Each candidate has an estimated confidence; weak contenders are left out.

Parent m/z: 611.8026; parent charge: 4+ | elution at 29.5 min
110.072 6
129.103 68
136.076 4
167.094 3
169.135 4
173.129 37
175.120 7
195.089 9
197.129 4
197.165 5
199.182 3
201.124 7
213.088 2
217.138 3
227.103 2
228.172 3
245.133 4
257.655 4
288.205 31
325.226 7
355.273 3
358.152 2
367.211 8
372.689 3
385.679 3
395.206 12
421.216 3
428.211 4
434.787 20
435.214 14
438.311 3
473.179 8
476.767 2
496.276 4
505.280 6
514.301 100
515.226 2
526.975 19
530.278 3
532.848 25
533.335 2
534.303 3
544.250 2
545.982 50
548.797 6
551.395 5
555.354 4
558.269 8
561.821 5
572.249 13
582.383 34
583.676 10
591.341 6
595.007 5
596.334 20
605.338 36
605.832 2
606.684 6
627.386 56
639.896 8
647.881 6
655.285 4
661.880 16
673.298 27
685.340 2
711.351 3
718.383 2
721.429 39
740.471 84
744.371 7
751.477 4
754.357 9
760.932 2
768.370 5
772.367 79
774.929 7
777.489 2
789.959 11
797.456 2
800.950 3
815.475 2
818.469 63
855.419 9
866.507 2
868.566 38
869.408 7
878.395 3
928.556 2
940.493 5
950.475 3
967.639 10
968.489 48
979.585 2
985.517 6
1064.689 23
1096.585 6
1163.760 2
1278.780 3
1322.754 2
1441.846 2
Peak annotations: 175.120: y1+ +R, 855.419: y7+, 428.211: y7++, 968.489: y8+ +L, 878.395: b7+, 950.475: y8-H2O+, 572.249: b10-H2O++, 110.072: imm. H, 136.076: imm. Y
Best candidate: QDLRDSYPDAMLALPHSEMVR (low, 60%)
Likely co-fragmented peptide: SLGHYDVPVKLLPELR (3+), giving 201.124: b2+, 288.205: y2+, 395.206: b4+, 514.301: y4+, 558.269: b5+, 627.386: y5+, 673.298: b6+, 740.471: y6+, 772.367: b7+, 868.566: y7+, 1064.689: y9+, 1096.585: b10+, 1163.760: y10+, 1278.780: y11+, 1322.754: b12+, 1441.846: y12+

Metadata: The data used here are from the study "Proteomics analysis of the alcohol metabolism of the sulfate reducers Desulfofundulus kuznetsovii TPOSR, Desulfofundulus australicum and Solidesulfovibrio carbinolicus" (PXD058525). The sample: material: cells; genotype: wild type; treatment: electron donor: ethanol; dose: 20 mM; medium: sulfate basal medium with cobalt and vitamin B12; time: mid-exponential phase. Digestion: trypsin. Spectra from Orbitrap Exploris 480, fragmentation method HCD.